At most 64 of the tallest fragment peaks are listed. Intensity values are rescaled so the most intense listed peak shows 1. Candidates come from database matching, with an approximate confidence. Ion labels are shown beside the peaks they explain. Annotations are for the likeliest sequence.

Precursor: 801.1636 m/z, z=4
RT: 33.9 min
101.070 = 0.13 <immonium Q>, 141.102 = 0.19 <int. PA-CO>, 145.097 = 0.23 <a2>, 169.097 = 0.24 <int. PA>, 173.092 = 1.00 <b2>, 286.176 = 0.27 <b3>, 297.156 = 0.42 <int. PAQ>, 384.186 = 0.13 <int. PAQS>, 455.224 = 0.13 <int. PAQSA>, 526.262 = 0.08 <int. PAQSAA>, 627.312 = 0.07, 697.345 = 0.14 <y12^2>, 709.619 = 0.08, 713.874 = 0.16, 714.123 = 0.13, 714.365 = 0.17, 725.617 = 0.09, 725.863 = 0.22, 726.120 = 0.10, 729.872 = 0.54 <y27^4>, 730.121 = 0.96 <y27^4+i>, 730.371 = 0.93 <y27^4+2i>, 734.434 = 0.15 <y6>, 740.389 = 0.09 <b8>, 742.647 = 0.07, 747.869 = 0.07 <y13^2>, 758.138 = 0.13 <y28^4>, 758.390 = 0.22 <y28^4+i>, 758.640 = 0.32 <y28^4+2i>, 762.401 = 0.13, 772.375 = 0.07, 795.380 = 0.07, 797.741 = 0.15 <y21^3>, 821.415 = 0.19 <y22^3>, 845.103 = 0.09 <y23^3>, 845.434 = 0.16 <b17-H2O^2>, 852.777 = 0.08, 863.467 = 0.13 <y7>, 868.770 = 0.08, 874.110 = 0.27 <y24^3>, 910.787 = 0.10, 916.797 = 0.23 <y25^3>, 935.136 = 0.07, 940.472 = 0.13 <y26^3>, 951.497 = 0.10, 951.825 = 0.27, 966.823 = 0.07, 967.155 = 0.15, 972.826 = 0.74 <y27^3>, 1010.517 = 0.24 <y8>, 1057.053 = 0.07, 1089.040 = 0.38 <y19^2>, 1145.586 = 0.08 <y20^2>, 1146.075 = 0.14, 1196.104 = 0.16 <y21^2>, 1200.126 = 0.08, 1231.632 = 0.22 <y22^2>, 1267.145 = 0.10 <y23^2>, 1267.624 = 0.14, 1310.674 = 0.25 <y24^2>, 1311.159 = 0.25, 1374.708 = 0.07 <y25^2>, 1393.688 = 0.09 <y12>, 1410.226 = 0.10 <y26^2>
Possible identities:
* TALPAQSAATLPARTQETPSAQM[Oxidation]EGFLNRK, 99%
PTMs: oxidation on M23
Elemental formula: C136H225N41O46S
Monoisotopic mass: 3200.6248 Da
Precursor error: +0.2 ppm
Intensity explained: 77%
Backbone bonds with an ion: 15 of 29
Source protein: Spectrin beta chain, non-erythrocytic 1 (SPTBN1, Q01082)

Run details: The sample was obtained from Homo sapiens. Proteolysis: trypsin. Precursors were fragmented using HCD.